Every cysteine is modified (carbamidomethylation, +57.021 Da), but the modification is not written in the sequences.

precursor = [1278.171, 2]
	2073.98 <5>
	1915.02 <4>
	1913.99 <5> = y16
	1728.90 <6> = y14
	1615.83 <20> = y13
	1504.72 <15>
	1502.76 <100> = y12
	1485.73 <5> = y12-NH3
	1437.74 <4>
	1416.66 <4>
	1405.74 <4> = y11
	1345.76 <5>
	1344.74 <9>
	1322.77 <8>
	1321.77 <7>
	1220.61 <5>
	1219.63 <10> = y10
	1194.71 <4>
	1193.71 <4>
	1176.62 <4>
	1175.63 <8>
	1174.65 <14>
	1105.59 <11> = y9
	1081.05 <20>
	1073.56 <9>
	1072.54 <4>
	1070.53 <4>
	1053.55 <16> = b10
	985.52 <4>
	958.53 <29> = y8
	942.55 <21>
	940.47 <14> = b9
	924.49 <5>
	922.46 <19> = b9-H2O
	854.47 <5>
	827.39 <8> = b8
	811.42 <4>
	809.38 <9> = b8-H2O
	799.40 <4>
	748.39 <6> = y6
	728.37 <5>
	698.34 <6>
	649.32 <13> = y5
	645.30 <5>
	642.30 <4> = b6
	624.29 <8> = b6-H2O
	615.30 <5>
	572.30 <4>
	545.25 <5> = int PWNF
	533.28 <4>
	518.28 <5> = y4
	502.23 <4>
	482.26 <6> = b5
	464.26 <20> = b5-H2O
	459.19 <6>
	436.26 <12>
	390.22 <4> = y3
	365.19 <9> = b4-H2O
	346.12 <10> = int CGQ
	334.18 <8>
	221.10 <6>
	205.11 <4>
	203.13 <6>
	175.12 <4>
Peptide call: EPVGVCGQIIPWNFPLVMQGWK
ID confidence: 0.99
Calculated monoisotopic mass: 2554.2865 Da; Explained intensity: 57%; Bond coverage: 13 of 21; Protein match: Aldehyde dehydrogenase X, mitochondrial (ALDH1B1, P30837)

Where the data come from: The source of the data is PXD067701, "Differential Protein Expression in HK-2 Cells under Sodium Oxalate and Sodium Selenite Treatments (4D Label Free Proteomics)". Sample species: Homo sapiens. Recorded for this sample: strain: HK-2; material: cells. The digest was prepared with trypsin. Instrument and fragmentation method: Q Exactive, HCD.